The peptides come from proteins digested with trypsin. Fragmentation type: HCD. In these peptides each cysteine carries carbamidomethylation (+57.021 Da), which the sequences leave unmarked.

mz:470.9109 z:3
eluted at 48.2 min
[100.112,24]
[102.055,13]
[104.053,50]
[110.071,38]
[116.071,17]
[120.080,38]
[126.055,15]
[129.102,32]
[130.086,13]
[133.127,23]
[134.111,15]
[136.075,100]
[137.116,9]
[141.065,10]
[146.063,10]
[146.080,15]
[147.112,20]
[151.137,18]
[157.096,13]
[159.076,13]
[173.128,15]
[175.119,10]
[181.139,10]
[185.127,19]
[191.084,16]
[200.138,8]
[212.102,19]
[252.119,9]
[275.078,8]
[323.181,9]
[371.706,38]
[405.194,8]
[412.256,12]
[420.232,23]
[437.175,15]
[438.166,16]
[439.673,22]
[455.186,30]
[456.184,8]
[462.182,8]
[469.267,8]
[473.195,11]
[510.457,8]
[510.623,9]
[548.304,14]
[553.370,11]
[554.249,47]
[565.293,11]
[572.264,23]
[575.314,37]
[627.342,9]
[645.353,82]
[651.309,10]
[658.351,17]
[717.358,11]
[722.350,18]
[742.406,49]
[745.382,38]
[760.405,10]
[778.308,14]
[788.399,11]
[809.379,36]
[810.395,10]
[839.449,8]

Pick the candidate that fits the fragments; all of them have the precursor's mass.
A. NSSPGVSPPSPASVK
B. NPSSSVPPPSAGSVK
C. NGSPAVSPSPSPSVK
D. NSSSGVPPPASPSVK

B, NPSSSVPPPSAGSVK.

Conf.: near certain, 99%
Assigned peaks: 147.112 y1, 548.304 y6, 645.353 y7, 323.181 y7^2, 742.406 y8, 371.706 y8^2, 420.232 y9^2, 212.102 b2, 473.195 b5, 572.264 b6, 129.102 y1-H2O, 130.086 y1-NH3, 627.342 y7-H2O, 455.186 b5-H2O, 554.249 b6-H2O, 651.309 b7-H2O